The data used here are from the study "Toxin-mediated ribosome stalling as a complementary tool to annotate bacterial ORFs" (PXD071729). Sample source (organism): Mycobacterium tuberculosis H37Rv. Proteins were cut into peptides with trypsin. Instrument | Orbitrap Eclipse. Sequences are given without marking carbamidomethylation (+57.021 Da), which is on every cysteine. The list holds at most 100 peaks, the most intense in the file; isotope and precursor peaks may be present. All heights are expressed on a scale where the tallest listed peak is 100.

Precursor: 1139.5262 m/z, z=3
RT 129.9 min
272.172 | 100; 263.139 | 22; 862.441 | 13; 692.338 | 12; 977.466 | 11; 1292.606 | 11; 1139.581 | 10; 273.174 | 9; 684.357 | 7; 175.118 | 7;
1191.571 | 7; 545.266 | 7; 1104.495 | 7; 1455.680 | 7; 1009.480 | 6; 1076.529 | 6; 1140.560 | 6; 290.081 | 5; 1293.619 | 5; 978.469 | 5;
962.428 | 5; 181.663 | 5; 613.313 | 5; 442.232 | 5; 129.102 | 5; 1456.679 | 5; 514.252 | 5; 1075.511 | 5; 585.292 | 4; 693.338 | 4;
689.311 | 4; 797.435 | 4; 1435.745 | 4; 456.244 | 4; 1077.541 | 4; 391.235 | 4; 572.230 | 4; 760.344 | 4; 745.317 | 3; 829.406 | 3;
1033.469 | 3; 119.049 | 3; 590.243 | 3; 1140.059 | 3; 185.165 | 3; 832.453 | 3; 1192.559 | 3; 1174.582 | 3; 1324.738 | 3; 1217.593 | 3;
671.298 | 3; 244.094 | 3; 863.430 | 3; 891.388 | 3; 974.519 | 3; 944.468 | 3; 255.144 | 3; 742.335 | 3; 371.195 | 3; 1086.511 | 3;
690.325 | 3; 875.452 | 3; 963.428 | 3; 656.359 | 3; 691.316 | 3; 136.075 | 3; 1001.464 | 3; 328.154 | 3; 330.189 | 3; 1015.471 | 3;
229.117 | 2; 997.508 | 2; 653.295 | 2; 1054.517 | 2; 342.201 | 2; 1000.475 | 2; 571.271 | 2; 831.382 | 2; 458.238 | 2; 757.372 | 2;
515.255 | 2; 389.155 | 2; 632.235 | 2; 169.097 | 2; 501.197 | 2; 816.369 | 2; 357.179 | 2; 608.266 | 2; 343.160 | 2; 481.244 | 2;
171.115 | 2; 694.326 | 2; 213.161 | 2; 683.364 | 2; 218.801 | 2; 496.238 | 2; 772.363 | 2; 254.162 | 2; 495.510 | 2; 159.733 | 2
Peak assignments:
y2: 272.172
y8: 862.441
y6: 692.338
y9: 977.466
y12: 1292.606
y2 isotope: 273.174
y1: 175.118
y11: 1191.571
y5: 545.266
b13: 1104.495
y13: 1455.680
y10: 1076.529
CE internal: 290.081
y12 isotope: 1293.619
y9 isotope: 978.469
b11: 962.428
y13 isotope: 1456.679
y6 isotope: 693.338
b8: 689.311
y10 isotope: 1077.541
b7-H2O: 572.230
b9: 760.344
b12: 1033.469
b7: 590.243
y22++: 1192.559
b14: 1217.593
b8-H2O: 671.298
GAD internal: 244.094
b10: 891.388
y2-NH3: 255.144
b9-H2O: 742.335
b13-H2O: 1086.511
b11 isotope: 963.428
Y immonium: 136.075
b12-H2O: 1015.471
y4: 458.238
b6-H2O: 501.197
LGAD internal: 357.179
GADV internal: 343.160
AV internal: 171.115
y2-H2O: 254.162
Candidate: GGSDTTAVAMAAALGADVCEIYTDVDGIFSADPR [very high, 99%]
Mods: only the fixed ones; Elemental formula: C144H226N38O54S2; Calculated monoisotopic mass: 3415.5548 Da; Precursor error: +0.6 ppm; Cleavages seen: 19 of 33; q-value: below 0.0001; Source protein: Aspartokinase (ask, P9WPX3); Protein's organism: Mycobacterium tuberculosis; Residues whose order the peaks leave open: G1-A7, G15-I21, G27-I28, A31-D32